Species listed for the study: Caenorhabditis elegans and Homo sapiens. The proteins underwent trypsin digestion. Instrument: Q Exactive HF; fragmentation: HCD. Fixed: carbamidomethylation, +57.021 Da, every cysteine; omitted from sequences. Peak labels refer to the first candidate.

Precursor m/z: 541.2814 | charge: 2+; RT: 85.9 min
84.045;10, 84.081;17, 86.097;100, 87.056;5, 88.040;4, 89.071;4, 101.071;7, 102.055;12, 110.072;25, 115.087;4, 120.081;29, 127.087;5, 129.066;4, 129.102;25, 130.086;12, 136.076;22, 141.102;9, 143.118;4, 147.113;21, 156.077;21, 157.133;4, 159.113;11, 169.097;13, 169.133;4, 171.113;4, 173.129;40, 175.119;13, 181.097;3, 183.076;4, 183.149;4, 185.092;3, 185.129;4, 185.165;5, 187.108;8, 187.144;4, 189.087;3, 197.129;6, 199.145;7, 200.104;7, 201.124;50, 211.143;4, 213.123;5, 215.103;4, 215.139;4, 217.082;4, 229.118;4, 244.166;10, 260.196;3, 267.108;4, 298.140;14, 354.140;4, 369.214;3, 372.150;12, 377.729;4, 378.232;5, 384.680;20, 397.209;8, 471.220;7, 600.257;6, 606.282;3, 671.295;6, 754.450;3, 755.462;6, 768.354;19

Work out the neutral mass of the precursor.
Multiplying (m/z − 1.00728) by 2 gives a neutral mass of 1080.548 Da.

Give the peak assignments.
imm. L/I: 86.097
b2: 201.124
a2: 173.129
imm. H: 110.072
y1: 156.077
y7++: 384.680
y7: 768.354
PAE internal: 298.140
PA internal: 169.097
y3: 372.150
imm. E: 102.055
VS-CO internal: 159.113
imm. E-H2O: 84.045
PA-CO internal: 141.102
VS internal: 187.108
PAEV internal: 397.209
y4: 471.220
y5: 600.257
y6: 671.295
EV internal: 229.118
SE internal: 217.082
IP-CO internal: 183.149
y3-H2O: 354.140
IP internal: 211.143
y2-H2O: 267.108
SE-CO internal: 189.087

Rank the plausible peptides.
1. SLIPAEVSEH: 0.99

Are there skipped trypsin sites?
No.

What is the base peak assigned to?
That peak, m/z 86.097, is imm. L/I: the immonium ion of leucine or isoleucine.